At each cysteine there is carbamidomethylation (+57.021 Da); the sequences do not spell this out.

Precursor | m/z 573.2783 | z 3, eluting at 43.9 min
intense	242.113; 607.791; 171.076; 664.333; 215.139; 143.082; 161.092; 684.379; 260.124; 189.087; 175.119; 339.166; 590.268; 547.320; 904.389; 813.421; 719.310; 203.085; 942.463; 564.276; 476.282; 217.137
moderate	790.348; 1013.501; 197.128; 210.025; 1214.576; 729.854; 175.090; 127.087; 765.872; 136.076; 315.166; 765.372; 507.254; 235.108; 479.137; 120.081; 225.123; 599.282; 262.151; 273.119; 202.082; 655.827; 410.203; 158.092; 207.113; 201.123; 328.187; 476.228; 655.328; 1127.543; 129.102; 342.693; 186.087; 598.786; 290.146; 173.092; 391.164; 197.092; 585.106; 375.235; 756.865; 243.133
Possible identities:
1. STAMLSNAEEHATLSR	high
Modified residues: none
Chemical formula: C69H116N22O27S
Calculated mass: 1716.8101 Da
Precursor mass error: +1.7 ppm
Taxon: Porites lobata
Ions assigned: 158.092 = y1-NH3; 161.092 = a2; 171.076 = b2-H2O; 173.092 = int. TA; 175.090 = int. AM-CO; 175.119 = y1; 186.087 = int. NA; 189.087 = b2; 197.128 = int. TL-H2O; 201.123 = int. LS; 202.082 = int. SN; 203.085 = int. AM; 215.139 = int. TL; 242.113 = b3-H2O; 260.124 = b3; 262.151 = y2; 273.119 = int. SNA; 315.166 = int. LSN; 342.693 = y6^2; 375.235 = y3; 391.164 = b4; 476.282 = y4; 507.254 = y9^2; 547.320 = y5; 564.276 = y10^2; 598.786 = y11-H2O^2; 599.282 = y11-NH3^2; 607.791 = y11^2; 655.328 = y12-H2O^2; 655.827 = y12-NH3^2; 664.333 = y12^2; 684.379 = y6; 729.854 = y13^2; 756.865 = y14-NH3^2; 765.372 = y14^2; 765.872 = y14^2 M+1; 813.421 = y7; 942.463 = y8; 1013.501 = y9; 1127.543 = y10; 1214.576 = y11

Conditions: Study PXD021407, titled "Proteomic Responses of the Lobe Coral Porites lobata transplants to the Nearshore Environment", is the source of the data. The analysed material came from Porites lobata. Reciprocal transplant experiment with lobe coral colonies from a polluted nearshore site and a less polluted offshore site, testing whether the populations are locally adapted. Fragments of three colonies per population were back- or cross-transplanted for 30 days (4 origin-by-site treatments) and the coral host proteome was compared. Sample conditions: material: coral fragment; extract: host S9 post-mitochondrial protein fraction, tryptic digest. The digest was prepared with trypsin. Setup: Q Exactive, HCD.